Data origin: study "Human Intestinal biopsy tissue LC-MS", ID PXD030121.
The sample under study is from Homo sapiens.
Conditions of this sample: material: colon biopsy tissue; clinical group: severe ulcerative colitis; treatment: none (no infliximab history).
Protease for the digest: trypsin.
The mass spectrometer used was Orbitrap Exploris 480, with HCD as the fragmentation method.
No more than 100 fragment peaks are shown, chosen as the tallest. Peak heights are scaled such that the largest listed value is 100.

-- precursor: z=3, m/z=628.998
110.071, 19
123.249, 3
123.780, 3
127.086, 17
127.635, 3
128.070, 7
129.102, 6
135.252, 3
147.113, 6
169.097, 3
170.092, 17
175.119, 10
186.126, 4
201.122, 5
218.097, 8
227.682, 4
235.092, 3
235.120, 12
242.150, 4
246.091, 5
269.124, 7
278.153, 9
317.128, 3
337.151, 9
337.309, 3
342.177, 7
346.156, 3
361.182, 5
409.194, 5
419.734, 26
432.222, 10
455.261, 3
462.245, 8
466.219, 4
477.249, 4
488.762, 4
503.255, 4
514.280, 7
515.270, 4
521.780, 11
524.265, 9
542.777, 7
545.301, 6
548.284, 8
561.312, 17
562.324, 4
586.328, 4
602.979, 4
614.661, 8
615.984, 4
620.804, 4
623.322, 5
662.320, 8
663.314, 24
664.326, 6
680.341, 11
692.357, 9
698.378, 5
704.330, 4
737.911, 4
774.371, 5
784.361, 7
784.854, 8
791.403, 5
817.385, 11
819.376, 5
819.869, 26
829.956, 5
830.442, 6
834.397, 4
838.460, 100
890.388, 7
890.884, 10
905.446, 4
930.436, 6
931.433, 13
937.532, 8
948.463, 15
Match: HPELADK[Carbamyl]NVPNLHVMK
Probability: 0.85
PTMs: carbamylation on K7 | Monoisotopic mass: 1883.9676 Da | Intensity explained: 50% | Cleavages seen: 9 of 15
Peak annotations: y(7) (838.460), y(7)²⁺ (419.734), b(6) (663.314), immonium H (110.071), internal PNLHV (561.312), b(8) (948.463), b(8)-NH3 (931.433), b(2) (235.120), b(7)-NH3 (817.385), internal PNLHVM (692.357), y(2) (278.153), b(9)²⁺ (524.265), b(5) (548.284), internal PNLH (462.245), y(8) (937.532), y(4) (514.280), y(1)-H2O (129.102), b(8)-H2O (930.436), y(1) (147.113), prec-NH3³⁺ (623.322), b(7)-NH3²⁺ (409.194), b(4) (477.249), b(8)-NH3²⁺ (466.219), b(11)-H2O²⁺ (620.804), b(3)-H2O (346.156)